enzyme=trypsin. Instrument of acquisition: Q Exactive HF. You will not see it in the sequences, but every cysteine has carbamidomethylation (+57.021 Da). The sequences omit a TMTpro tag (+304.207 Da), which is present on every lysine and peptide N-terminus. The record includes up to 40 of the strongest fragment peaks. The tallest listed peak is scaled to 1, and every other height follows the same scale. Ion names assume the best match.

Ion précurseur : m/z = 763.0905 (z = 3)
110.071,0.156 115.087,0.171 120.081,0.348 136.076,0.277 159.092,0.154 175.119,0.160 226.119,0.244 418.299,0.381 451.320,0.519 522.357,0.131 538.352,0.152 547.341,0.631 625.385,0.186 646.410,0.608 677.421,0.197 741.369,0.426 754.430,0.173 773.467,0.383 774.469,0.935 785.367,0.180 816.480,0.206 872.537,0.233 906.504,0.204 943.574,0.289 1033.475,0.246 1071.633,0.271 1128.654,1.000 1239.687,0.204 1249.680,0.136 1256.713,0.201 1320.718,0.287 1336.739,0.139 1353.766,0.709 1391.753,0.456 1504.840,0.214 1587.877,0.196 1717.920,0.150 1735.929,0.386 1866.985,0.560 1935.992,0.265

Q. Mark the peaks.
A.
175.119,y1
773.467,y6
872.537,y7
943.574,y8
1071.633,y10
1128.654,y11
1256.713,y12
1353.766,y13
418.299,b1
547.341,b2
646.410,b3
774.469,b4
1239.687,y12-NH3
1336.739,y13-NH3
226.119,internal PQ
159.092,W immonium

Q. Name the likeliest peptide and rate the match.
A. LEVQCPQGGAAVWVLLSR
ID confidence: firm

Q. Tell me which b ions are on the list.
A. b1, b2, b3 and b4.

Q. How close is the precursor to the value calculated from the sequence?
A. Using the theoretical m/z of 763.0899, one obtains an error of +0.8 ppm.